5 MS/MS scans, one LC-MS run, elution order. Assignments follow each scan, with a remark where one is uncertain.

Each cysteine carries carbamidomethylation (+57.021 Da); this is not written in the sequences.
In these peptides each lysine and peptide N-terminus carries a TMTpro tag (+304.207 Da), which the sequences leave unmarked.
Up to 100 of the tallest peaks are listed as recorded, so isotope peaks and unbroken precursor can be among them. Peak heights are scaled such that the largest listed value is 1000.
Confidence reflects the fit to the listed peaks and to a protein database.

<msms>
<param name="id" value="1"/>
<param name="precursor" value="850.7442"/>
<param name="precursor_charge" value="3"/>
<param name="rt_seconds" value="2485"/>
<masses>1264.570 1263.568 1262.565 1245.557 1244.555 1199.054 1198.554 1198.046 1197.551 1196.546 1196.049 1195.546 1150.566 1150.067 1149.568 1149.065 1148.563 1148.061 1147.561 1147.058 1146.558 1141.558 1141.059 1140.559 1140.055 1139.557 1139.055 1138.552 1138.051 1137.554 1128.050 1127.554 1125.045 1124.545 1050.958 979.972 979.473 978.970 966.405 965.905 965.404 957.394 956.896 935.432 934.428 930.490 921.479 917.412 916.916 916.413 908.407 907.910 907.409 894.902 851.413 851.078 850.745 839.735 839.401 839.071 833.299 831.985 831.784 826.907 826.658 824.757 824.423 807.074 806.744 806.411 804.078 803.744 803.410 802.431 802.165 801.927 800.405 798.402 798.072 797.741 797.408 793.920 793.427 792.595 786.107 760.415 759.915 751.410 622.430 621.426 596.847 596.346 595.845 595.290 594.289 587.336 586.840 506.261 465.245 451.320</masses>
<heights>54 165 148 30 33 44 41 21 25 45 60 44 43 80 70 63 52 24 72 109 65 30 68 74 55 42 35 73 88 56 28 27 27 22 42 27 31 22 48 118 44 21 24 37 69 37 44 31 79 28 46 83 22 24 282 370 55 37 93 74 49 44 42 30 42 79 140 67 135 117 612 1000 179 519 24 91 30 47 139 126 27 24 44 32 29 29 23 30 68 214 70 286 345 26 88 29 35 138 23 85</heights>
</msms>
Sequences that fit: {"CEPNEGSTT(+79.97)PSRNDGIK": "95%"}
Ions assigned: y(1) at 451.320, b(1) at 465.245, y(8)-H2O++ at 586.840, y(8)-H2O++ isotope at 587.336, b(2) at 594.289, b(2) isotope at 595.290, y(8)++ at 595.845, y(8)++ isotope at 596.346, y(8)++ 2nd isotope at 596.847, y(3) at 621.426, y(3) isotope at 622.430, y(12)-H3PO4++ at 759.915, y(12)-H3PO4++ isotope at 760.415, precursor+++ at 850.745, b(5)-H2O at 916.413, b(5)-H2O isotope at 917.412, b(5) at 934.428, b(5) isotope at 935.432, b(14)-NH3++ at 956.896, b(14)-NH3++ isotope at 957.394, b(14)++ at 965.404, y(15)++ at 978.970, y(15)++ isotope at 979.473, y(15)++ 2nd isotope at 979.972, b(9)-H3PO4 at 1262.565, b(9)-H3PO4 isotope at 1263.568, b(9)-H3PO4 2nd isotope at 1264.570

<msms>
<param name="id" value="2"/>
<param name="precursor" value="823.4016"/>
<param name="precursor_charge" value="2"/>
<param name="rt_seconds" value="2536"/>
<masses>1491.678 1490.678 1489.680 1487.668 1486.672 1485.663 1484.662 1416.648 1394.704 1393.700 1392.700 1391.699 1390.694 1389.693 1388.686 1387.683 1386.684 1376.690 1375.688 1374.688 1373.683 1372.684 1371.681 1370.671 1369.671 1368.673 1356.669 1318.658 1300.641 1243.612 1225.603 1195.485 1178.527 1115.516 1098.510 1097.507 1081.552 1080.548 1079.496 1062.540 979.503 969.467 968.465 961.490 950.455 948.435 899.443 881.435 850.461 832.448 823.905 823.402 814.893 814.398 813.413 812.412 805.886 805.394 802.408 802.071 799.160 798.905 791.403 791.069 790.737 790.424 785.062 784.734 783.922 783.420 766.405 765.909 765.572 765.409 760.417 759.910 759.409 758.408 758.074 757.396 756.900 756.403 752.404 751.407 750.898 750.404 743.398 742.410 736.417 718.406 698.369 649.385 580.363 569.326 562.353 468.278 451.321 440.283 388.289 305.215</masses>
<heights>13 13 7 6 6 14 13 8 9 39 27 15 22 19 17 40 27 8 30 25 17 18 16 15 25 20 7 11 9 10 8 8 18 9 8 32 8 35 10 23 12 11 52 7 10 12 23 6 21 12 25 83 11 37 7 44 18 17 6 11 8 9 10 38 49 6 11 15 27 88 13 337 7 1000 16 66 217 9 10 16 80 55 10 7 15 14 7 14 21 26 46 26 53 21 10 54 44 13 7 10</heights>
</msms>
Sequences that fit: {"YTENSS(+79.97)EK": "98%"}
Ions assigned: tag ion at 305.215, a(1) at 440.283, y(1) at 451.321, b(1) at 468.278, y(2)-H2O at 562.353, b(2) at 569.326, y(2) at 580.363, y(3)-H3PO4 at 649.385, b(3) at 698.369, y(4)-H3PO4 at 736.417, b(4) at 812.412, b(4) isotope at 813.413, precursor-H2O++ at 814.398, precursor-H2O++ isotope at 814.893, precursor++ at 823.402, precursor++ isotope at 823.905, y(5)-H3PO4 at 850.461, b(5)-H2O at 881.435, b(5) at 899.443, y(5) at 948.435, b(6)-H3PO4 at 968.465, b(6)-H3PO4 isotope at 969.467, y(6)-H3PO4 at 979.503, y(7)-H3PO4 at 1080.548, y(7)-H3PO4 isotope at 1081.552, b(7)-H3PO4 at 1097.507, b(7)-H3PO4 isotope at 1098.510, y(7) at 1178.527, b(7) at 1195.485

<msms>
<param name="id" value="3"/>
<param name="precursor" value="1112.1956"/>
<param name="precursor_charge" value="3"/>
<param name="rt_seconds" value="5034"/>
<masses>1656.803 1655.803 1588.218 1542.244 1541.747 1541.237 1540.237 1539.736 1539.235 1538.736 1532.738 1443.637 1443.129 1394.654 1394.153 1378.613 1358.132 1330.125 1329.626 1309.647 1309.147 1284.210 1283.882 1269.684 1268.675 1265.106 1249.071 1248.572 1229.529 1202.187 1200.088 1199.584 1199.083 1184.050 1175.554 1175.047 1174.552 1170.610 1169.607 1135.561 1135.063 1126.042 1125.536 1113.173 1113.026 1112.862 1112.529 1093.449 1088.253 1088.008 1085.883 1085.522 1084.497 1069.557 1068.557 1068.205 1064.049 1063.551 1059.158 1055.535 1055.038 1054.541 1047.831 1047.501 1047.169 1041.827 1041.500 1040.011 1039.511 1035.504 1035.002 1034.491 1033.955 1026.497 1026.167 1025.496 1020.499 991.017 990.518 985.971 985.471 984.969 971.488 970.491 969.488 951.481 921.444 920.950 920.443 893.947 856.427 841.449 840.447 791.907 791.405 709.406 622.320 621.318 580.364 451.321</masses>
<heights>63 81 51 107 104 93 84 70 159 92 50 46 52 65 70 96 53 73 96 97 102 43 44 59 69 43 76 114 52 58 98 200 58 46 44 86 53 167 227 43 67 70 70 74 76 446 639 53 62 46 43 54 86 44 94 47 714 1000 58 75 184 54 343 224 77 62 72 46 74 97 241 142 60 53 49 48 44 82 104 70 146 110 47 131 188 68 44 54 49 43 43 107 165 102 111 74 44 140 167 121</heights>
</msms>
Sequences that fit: {"NSDKS(+79.97)ETNDEEEVTVEMEEK": "50%", "NSDKSET(+79.97)NDEEEVTVEMEEK": "45%"}
The site of the modification is ambiguous.
Ions assigned, taking the likeliest candidate: y(1) at 451.321, y(2) at 580.364, b(3) at 621.318, b(3) isotope at 622.320, y(3) at 709.406, b(9)-H3PO4++ at 791.405, b(9)-H3PO4++ isotope at 791.907, y(4) at 840.447, y(4) isotope at 841.449, b(11)-H3PO4++ at 920.443, b(11)-H3PO4++ isotope at 920.950, b(11)-H3PO4++ 2nd isotope at 921.444, y(5)-H2O at 951.481, y(5) at 969.488, y(5) isotope at 970.491, y(5) 2nd isotope at 971.488, b(12)-H3PO4++ at 984.969, b(12)-H3PO4++ isotope at 985.471, b(12)-H3PO4++ 2nd isotope at 985.971, b(12)++ at 1033.955, y(6) at 1068.557, y(6) isotope at 1069.557, y(7) at 1169.607, y(7) isotope at 1170.610, b(15)-H2O++ at 1174.552, b(15)-NH3++ at 1175.047, b(15)-NH3++ isotope at 1175.554, b(16)-H3PO4++ at 1199.083, y(8) at 1268.675, y(8) isotope at 1269.684, y(11) at 1655.803, y(11) isotope at 1656.803

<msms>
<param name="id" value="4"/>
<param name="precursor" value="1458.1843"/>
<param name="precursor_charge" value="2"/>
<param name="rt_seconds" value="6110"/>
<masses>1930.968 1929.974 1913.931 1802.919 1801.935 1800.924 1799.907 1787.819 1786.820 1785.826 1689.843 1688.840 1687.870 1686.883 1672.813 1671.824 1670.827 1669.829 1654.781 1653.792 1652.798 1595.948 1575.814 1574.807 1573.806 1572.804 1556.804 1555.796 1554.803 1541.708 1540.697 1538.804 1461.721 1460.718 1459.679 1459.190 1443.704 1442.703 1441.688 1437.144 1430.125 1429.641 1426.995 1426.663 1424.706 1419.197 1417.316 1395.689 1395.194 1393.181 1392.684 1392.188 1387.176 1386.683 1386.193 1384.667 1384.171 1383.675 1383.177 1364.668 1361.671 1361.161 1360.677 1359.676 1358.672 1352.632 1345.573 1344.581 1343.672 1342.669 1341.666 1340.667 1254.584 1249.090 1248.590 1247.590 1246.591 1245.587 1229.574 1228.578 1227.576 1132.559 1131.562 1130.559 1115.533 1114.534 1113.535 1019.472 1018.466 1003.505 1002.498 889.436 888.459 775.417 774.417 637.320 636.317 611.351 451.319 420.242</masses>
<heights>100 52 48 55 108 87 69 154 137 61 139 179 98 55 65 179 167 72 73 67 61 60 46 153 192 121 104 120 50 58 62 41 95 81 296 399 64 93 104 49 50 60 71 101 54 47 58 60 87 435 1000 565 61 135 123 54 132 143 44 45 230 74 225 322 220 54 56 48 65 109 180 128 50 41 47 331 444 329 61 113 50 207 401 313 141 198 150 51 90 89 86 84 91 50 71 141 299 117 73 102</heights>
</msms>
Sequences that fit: {"DSEPSS(+79.97)ENLLTLDQNNYCK": "50%", "DSEPS(+79.97)SENLLTLDQNNYCK": "45%"}
The site of the modification is ambiguous.
Ions assigned, taking the likeliest candidate: b(1) at 420.242, y(1) at 451.319, y(2) at 611.351, b(3) at 636.317, b(3) isotope at 637.320, y(3) at 774.417, y(3) isotope at 775.417, y(4) at 888.459, y(5) at 1002.498, y(5) isotope at 1003.505, b(7)-H3PO4 at 1018.466, b(7)-H3PO4 isotope at 1019.472, y(6)-NH3 at 1113.535, y(6)-NH3 isotope at 1114.534, y(6)-NH3 2nd isotope at 1115.533, y(6) at 1130.559, y(6) isotope at 1131.562, y(6) 2nd isotope at 1132.559, y(7)-H2O at 1227.576, y(7) at 1245.587, y(7) isotope at 1246.591, y(7) 2nd isotope at 1247.590, y(7) 3rd isotope at 1248.590, y(8)-H2O at 1340.667, y(8)-H2O isotope at 1341.666, y(8)-H2O 2nd isotope at 1342.669, y(8)-H2O 3rd isotope at 1343.672, y(8) at 1358.672, y(8) isotope at 1359.676, y(8) 2nd isotope at 1360.677, y(8) 3rd isotope at 1361.671, y(10)-H2O at 1554.803, y(10) at 1572.804, y(10) isotope at 1573.806, y(10) 2nd isotope at 1574.807, y(10) 3rd isotope at 1575.814, b(13) at 1785.826

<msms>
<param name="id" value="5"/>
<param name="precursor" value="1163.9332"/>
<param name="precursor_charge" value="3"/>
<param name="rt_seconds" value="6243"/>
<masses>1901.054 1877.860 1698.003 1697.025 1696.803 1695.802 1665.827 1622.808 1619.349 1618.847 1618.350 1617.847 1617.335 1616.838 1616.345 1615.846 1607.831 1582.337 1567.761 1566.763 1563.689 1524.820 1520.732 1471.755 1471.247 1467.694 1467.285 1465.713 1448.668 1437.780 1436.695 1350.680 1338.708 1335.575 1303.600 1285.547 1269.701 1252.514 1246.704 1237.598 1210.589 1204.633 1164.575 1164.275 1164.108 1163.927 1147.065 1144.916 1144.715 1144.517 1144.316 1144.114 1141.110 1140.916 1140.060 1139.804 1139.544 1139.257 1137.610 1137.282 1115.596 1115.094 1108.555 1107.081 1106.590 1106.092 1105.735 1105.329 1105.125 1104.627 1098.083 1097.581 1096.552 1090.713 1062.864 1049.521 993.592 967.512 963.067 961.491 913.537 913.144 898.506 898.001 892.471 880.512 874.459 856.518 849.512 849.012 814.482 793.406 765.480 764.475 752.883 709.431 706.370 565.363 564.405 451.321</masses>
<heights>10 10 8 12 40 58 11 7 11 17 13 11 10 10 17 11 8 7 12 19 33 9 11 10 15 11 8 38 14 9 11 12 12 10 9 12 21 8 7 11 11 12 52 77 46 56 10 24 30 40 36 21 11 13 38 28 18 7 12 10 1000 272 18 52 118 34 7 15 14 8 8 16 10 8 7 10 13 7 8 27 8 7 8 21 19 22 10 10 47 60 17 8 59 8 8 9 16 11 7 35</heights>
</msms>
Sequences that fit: {"EVFTGEENQEVEPS(+79.97)IKEEYIK": "90%"}
Ions assigned: y(1) at 451.321, y(2) at 564.405, y(6)++ at 709.431, y(9)-H3PO4++ at 849.012, y(9)-H3PO4++ isotope at 849.512, y(4) at 856.518, y(9)++ at 898.001, y(9)++ isotope at 898.506, y(10)-H3PO4++ at 913.537, y(11)-H3PO4++ at 963.067, b(6) at 967.512, b(7) at 1096.552, b(8) at 1210.589, b(10) at 1467.694, b(20)-H3PO4++ at 1471.247, b(20)-H3PO4++ isotope at 1471.755, b(11) at 1566.763, b(11) isotope at 1567.761, b(12) at 1695.802, b(12) isotope at 1696.803, y(9)-H3PO4 at 1697.025

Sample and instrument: The sample was sourced from Plasmodium falciparum 3D7. Saponin-lysed schizonts, urea extraction, LysC/trypsin digestion, TMTpro 18-plex labelling, SMOAC (TiO2 and Fe-NTA) phosphopeptide enrichment, high-pH reversed-phase fractionation; nanoLC on 50 cm EASY-Spray column, Orbitrap DDA with HCD MS2 and SPS MS3. Sample details: strain: 3D7; material: schizonts; treatment: compound 2 for 2 h then washout for 15 min; extract: phosphopeptides (SMOAC TiO2 and Fe-NTA), high pH reversed-phase fraction; tmt mix: PKG-GFP control, pkg T695A and pkg T695E lines (rapamycin treated), 3 biological x 2 technical replicates; fraction: 4. Protein cleavage by trypsin. Recorded with CID fragmentation (instrument: Orbitrap Eclipse).